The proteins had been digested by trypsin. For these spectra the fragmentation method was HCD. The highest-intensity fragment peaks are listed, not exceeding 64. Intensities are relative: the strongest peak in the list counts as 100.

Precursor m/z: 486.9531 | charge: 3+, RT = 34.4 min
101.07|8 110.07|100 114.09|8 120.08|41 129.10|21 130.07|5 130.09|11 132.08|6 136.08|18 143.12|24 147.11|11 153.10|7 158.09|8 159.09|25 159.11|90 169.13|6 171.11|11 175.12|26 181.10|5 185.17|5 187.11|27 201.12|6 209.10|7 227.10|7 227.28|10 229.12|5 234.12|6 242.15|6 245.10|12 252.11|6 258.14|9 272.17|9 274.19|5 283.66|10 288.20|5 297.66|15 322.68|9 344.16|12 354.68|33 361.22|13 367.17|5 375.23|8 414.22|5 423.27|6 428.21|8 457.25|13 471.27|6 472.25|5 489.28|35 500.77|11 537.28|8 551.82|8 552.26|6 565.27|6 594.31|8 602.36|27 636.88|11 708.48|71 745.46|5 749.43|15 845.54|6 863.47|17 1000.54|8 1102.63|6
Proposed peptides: {"SVAVADAHPLLIPR": 0.99}
Modifications: none | Calculated mass: 1457.8354 Da | Cleavages seen: 7 of 13 | Measured neutral mass: 1457.837 Da | Residues whose order the peaks leave open: S1-V2, A5-A7, P9-I12
Labelled peaks: 175.12 (y1), 272.17 (y2), 708.48 (y6), 845.54 (y7), 423.27 (y7++), 1102.63 (y10), 551.82 (y10++), 636.88 (y12++), 187.11 (b2), 258.14 (b3), 158.09 (y1-NH3), 472.25 (b10-H2O++), 159.11 (a2), 143.12 (internal VA-CO), 171.11 (internal VA), 209.10 (internal AH), 242.15 (internal AVA), 110.07 (Imm-H)